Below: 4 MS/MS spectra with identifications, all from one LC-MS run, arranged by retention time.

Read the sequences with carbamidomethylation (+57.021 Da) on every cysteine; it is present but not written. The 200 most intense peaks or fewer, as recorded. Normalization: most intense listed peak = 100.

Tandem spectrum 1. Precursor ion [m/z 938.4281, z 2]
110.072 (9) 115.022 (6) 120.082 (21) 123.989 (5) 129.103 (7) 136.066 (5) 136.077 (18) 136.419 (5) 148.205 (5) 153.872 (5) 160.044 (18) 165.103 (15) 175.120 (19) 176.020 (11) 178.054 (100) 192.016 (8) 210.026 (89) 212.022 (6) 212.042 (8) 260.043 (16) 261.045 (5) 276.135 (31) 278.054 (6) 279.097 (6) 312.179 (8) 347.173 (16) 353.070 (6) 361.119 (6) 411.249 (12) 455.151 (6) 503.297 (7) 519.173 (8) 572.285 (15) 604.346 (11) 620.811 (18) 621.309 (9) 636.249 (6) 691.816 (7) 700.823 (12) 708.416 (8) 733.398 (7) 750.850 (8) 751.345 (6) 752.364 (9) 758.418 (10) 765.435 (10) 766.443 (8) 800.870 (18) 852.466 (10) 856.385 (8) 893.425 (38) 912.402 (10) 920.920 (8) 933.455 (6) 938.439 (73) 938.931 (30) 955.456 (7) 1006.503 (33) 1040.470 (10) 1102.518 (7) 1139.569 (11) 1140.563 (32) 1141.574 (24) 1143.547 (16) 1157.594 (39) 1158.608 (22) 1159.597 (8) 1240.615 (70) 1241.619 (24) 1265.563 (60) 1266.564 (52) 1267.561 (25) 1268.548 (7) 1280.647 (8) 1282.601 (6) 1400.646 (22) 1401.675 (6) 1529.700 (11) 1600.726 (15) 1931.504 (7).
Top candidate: FQAECPHLCETSLAGR
Estimated probability: 99%
Mods: only the fixed ones
Intensity explained: 31%
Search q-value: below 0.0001
Organism: Homo sapiens
Ions assigned: 110.072 imm(H), 120.082 imm(F), 175.120 y1, 276.135 b2, 347.173 b3, 361.119 int. AEC, 503.297 y5, 572.285 y10^2+, 604.346 y6, 620.811 y11^2+, 621.309 y11^2+ 13C, 636.249 b5, 691.816 y12-H2O^2+, 700.823 y12^2+, 800.870 y14^2+, 856.385 y15-NH3^2+, 893.425 y8, 1006.503 y9, 1240.615 y11, 1241.619 y11 13C, 1400.646 y12, 1529.700 y13, 1600.726 y14

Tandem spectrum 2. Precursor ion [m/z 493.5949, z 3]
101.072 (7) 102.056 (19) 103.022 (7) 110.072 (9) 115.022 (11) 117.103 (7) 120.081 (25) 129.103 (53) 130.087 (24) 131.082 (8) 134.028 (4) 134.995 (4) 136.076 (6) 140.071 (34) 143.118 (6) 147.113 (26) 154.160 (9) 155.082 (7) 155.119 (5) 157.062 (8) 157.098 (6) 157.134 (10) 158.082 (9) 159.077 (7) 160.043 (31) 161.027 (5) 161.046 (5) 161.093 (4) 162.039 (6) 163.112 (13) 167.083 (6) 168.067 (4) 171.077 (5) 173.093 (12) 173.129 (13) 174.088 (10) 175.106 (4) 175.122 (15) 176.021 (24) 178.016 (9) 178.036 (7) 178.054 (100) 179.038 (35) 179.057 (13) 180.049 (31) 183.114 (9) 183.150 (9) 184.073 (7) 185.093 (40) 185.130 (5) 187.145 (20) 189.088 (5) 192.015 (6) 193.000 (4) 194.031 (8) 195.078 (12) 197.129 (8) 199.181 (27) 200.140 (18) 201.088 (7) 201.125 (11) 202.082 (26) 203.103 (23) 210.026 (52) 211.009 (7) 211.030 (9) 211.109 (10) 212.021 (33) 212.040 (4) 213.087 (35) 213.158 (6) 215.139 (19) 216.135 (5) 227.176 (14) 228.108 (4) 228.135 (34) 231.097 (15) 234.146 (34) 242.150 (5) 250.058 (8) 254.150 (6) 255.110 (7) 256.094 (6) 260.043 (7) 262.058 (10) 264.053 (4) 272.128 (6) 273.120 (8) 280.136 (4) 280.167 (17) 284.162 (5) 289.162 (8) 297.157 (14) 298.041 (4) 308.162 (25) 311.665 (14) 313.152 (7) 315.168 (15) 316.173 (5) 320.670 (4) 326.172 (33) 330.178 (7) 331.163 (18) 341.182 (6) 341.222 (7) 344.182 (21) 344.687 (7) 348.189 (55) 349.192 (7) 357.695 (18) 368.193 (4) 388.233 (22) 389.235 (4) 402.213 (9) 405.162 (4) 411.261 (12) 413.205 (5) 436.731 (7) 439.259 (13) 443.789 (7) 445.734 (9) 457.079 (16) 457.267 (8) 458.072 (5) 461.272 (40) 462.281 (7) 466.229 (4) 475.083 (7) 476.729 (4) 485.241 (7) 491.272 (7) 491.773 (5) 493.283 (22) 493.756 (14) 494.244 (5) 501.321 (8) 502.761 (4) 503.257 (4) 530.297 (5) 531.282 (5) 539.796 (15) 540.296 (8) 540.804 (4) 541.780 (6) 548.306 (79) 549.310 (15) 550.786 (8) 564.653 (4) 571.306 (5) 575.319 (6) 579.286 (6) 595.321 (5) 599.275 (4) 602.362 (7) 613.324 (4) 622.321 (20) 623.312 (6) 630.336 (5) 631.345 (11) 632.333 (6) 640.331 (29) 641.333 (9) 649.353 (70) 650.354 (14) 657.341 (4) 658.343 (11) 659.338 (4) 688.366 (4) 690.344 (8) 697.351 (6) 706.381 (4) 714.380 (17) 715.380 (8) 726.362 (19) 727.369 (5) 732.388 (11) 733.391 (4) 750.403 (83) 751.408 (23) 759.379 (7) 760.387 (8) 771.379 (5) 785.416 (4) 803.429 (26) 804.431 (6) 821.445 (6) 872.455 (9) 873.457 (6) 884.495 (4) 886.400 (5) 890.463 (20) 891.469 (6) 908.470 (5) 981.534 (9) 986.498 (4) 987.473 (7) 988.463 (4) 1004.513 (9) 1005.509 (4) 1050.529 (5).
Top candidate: ETLLNSATTSLNSK
Estimated probability: 99%
Mods: none
Intensity explained: 38%
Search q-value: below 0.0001
Organism: Homo sapiens
Ions assigned: 102.056 a1, 129.103 y1-H2O, 130.087 y1-NH3, 147.113 y1, 203.103 a2, 213.087 b2-H2O, 216.135 y2-H2O, 231.097 b2, 234.146 y2, 255.110 int. NSA-H2O, 273.120 int. NSA, 297.157 int. LNS-H2O, 315.168 int. LNS, 316.173 int. LNS 13C, 326.172 b3-H2O, 330.178 y3-H2O, 331.163 y3-NH3, 341.222 int. LLN, 344.182 b3, 348.189 y3, 349.192 y3 13C, 439.259 b4-H2O, 445.734 y9-H2O^2+, 457.267 b4, 461.272 y4, 502.761 y10-H2O^2+, 530.297 y5-H2O, 531.282 y5-NH3, 548.306 y5, 549.310 y5 13C, 571.306 b5, 631.345 y6-H2O, 632.333 y6-NH3, 640.331 b6-H2O, 641.333 b6-H2O 13C, 649.353 y6, 650.354 y6 13C, 658.343 b6, 732.388 y7-H2O, 733.391 y7-H2O 13C, 750.403 y7, 751.408 y7 13C, 803.429 y8-H2O, 804.431 y8-H2O 13C, 821.445 y8, 890.463 y9-H2O, 891.469 y9-H2O 13C, 908.470 y9, 1004.513 y10-H2O, 1005.509 y10-H2O 13C

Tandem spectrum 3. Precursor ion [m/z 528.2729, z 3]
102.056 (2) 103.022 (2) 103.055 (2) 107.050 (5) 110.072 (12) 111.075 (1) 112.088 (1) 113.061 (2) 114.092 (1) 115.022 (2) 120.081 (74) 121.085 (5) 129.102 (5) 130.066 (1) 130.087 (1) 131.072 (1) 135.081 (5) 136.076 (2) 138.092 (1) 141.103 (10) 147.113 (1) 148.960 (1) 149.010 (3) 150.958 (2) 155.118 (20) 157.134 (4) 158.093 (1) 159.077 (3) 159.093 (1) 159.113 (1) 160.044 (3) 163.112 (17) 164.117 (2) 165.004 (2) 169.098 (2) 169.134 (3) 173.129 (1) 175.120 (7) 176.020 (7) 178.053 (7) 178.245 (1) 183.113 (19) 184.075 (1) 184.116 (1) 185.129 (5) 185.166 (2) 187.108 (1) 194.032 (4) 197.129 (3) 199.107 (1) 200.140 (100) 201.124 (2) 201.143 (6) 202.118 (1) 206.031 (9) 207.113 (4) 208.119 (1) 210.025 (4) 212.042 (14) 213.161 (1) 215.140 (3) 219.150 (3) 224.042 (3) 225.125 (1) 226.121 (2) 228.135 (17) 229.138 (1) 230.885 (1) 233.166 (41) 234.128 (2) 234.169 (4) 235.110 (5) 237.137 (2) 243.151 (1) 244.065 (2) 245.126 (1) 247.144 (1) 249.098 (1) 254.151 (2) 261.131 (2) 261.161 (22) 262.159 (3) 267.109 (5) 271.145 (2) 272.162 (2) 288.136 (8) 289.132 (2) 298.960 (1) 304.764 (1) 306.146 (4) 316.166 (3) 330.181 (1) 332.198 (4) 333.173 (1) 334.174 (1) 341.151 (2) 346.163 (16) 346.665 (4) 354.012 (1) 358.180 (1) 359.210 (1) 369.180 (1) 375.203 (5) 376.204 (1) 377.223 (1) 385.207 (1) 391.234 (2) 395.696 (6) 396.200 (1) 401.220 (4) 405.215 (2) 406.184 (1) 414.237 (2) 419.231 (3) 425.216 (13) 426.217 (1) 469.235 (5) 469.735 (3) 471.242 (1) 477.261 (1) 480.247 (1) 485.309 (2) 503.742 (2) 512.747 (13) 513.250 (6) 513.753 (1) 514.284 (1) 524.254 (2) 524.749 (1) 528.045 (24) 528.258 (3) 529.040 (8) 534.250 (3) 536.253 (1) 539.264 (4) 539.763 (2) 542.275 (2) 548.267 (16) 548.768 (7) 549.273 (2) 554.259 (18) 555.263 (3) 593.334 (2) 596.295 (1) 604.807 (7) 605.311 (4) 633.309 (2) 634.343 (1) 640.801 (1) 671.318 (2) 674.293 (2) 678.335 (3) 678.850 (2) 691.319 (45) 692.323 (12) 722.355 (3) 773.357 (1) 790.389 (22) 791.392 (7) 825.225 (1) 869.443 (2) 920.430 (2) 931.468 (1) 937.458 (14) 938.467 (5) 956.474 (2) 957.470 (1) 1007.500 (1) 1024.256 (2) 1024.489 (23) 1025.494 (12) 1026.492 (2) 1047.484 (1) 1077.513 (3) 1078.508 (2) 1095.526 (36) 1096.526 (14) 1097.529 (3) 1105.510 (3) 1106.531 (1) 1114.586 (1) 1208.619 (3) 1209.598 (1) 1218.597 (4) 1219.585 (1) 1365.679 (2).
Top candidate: NIFLASFVHEYSR
Estimated probability: 99%
Mods: none
Intensity explained: 69%
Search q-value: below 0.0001
Organism: Homo sapiens
Ions assigned: 102.056 imm(E), 110.072 imm(H), 111.075 imm(H) 13C, 112.088 imm(R-NH3), 120.081 imm(F), 121.085 imm(F) 13C, 136.076 imm(Y), 157.134 int. LA-CO, 158.093 y1-NH3, 159.077 int. AS, 175.120 y1, 185.129 int. LA, 200.140 a2, 201.143 a2 13C, 207.113 int. SF-CO, 219.150 int. FV-CO, 228.135 b2, 229.138 b2 13C, 233.166 int. IF-CO, 234.169 int. IF-CO 13C, 235.110 int. SF, 237.137 int. VH, 245.126 y2-NH3, 247.144 int. FV, 249.098 int. HE-H2O, 254.151 int. LAS-H2O, 261.161 int. IF, 267.109 int. HE, 272.162 int. LAS, 288.136 int. ASF-H2O, 306.146 int. ASF, 332.198 int. FLA, 346.163 y5^2+, 346.665 y5^2+ 13C, 358.180 b3-NH3, 375.203 b3, 376.204 b3 13C, 395.696 y6^2+, 396.200 y6^2+ 13C, 405.215 int. ASFV, 419.231 int. FLAS, 425.216 y3, 426.217 y3 13C, 469.235 y7^2+, 469.735 y7^2+ 13C, 503.742 y8-H2O^2+, 512.747 y8^2+, 513.250 int. FVHE, 536.253 y4-H2O, 539.264 y9-H2O^2+, 539.763 y9-H2O^2+ 13C, 548.267 y9^2+, 548.768 y9^2+ 13C, 549.273 y9^2+ 13C2, 554.259 y4, 555.263 y4 13C, 596.295 y10-NH3^2+, 604.807 y10^2+, 605.311 y10^2+ 13C, 674.293 y5-NH3, 691.319 y5, 692.323 y5 13C, 773.357 y6-NH3, 790.389 y6, 791.392 y6 13C, 920.430 y7-NH3, 937.458 y7, 938.467 y7 13C, 1024.489 y8, 1025.494 y8 13C, 1026.492 y8 13C2, 1077.513 y9-H2O, 1078.508 y9-H2O 13C, 1095.526 y9, 1096.526 y9 13C, 1097.529 y9 13C2, 1208.619 y10

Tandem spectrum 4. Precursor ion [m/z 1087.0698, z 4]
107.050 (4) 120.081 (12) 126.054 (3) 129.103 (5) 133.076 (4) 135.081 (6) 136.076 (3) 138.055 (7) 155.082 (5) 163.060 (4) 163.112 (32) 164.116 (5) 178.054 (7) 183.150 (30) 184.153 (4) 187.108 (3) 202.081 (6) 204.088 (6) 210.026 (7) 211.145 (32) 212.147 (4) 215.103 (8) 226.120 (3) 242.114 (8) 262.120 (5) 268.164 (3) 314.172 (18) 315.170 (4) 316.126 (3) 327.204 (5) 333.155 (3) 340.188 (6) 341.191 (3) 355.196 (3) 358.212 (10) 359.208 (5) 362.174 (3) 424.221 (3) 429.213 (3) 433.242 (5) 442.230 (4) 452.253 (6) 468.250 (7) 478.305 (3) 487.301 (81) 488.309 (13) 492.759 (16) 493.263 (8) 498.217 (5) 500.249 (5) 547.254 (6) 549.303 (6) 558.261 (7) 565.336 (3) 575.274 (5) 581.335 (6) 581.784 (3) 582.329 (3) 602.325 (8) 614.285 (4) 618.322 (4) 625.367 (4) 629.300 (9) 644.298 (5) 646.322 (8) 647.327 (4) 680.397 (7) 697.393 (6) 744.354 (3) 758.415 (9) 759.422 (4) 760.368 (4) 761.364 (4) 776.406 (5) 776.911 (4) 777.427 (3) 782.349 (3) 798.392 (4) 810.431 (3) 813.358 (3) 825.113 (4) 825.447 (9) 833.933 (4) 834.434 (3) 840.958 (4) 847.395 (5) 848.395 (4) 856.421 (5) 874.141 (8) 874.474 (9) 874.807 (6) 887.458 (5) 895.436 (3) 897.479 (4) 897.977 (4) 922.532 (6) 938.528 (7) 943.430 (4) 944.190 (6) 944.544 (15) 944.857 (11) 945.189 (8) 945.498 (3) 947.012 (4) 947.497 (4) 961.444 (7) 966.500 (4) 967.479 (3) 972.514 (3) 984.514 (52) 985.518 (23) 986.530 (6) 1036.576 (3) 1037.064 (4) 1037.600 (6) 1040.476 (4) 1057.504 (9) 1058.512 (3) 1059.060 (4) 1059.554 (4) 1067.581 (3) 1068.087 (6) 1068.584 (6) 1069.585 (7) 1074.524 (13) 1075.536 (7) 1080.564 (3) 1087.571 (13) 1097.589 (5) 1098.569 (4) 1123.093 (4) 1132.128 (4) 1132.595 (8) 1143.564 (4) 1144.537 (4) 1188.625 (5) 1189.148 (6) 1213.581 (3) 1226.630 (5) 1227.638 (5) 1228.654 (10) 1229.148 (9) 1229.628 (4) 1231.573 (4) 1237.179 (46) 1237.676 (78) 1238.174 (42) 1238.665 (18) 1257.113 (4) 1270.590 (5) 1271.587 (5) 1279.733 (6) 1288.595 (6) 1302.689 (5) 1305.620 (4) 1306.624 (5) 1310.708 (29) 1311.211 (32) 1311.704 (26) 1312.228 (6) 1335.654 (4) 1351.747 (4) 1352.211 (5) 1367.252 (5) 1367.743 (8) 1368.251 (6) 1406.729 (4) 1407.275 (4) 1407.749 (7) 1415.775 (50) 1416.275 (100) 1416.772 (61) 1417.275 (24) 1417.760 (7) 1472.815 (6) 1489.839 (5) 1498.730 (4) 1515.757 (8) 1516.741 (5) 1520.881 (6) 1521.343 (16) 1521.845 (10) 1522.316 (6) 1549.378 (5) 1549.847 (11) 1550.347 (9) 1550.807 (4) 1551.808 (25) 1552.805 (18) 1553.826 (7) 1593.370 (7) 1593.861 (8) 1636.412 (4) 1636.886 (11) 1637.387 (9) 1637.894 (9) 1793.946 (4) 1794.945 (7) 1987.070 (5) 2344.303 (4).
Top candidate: VDVFNANSNLSSGPLPIFPLEQLVNKPVEELPEGVDPSRK
Estimated probability: 99%
Mods: none
Intensity explained: 70%
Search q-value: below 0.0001
Organism: Homo sapiens
Ions assigned: 120.081 imm(F), 129.103 y1-H2O, 155.082 int. GP, 183.150 int. PL-CO, 184.153 int. PL-CO 13C, 187.108 a2, 202.081 int. NS, 211.145 int. PL, 212.147 int. PL 13C, 215.103 b2, 242.114 int. SGP, 262.120 int. FN, 268.164 int. GPL, 314.172 b3, 315.170 int. SNL, 316.126 int. NSN, 327.204 int. LVN, 333.155 int. FNA, 340.188 int. PLE, 341.191 int. PLE 13C, 355.196 int. SGPL, 358.212 int. PIF, 362.174 int. DVF, 429.213 int. NSNL, 468.250 int. PLEQ, 487.301 y4, 488.309 y4 13C, 492.759 y9^2+, 493.263 y9^2+ 13C, 549.303 y10^2+, 558.261 b5-NH3, 575.274 b5, 581.335 int. PLEQL, 602.325 y5, 618.322 a6, 629.300 b6-NH3, 646.322 b6, 647.327 b6 13C, 680.397 int. PLEQLV, 697.393 int. PIFPLE, 758.415 y7, 759.422 y7 13C, 760.368 b7, 776.406 y14^2+, 776.911 y14^2+ 13C, 825.113 y22^3+, 825.447 y22^3+ 13C, 847.395 b8, 848.395 b8 13C, 874.141 y23^3+, 874.474 y23^3+ 13C, 874.807 y23^3+ 13C2, 887.458 y8, 897.479 y16^2+, 897.977 y16^2+ 13C, 943.430 b9-H2O, 944.190 y25^3+, 947.012 y17^2+, 961.444 b9, 966.500 y9-H2O, 967.479 y9-NH3, 984.514 y9, 985.518 y9 13C, 986.530 y9 13C2, 1057.504 b10-NH3, 1058.512 b10-NH3 13C, 1059.060 y19-NH3^2+, 1059.554 y19-NH3^2+ 13C, 1067.581 y19^2+, 1068.087 y19^2+ 13C, 1068.584 y19^2+ 13C2, 1074.524 b10, 1075.536 b10 13C, 1080.564 y10-NH3, 1097.589 y10, 1123.093 y20-H2O^2+, 1143.564 b11-H2O, 1144.537 b11-NH3, 1188.625 y21^2+, 1226.630 y11, 1227.638 y11 13C, 1228.654 y22-NH3^2+, 1229.148 y22-NH3^2+ 13C, 1231.573 b12-NH3, 1237.179 y22^2+, 1237.676 y22^2+ 13C, 1238.174 y22^2+ 13C2, 1288.595 b13-NH3, 1305.620 b13, 1306.624 b13 13C, 1310.708 y23^2+, 1311.211 y23^2+ 13C, 1311.704 y23^2+ 13C2, 1367.252 y24^2+, 1367.743 y24^2+ 13C, 1368.251 y24^2+ 13C2, 1407.275 y25-NH3^2+, 1415.775 y25^2+, 1416.275 y25^2+ 13C, 1416.772 y25^2+ 13C2, 1417.275 y25^2+ 13C3, 1498.730 b15-NH3, 1515.757 b15, 1549.378 y28^2+, 1551.808 y14, 1552.805 y14 13C, 1636.412 y30^2+, 1793.946 y16, 1794.945 y16 13C

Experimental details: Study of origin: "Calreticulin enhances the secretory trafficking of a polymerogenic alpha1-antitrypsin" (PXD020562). The biological material was derived from Homo sapiens. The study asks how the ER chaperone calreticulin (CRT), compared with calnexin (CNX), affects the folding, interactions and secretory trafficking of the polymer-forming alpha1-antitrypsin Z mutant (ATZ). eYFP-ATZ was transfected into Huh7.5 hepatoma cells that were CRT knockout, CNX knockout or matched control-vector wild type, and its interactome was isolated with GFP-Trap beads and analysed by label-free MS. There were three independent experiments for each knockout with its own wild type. The protease used was trypsin. Peptides were fragmented with HCD.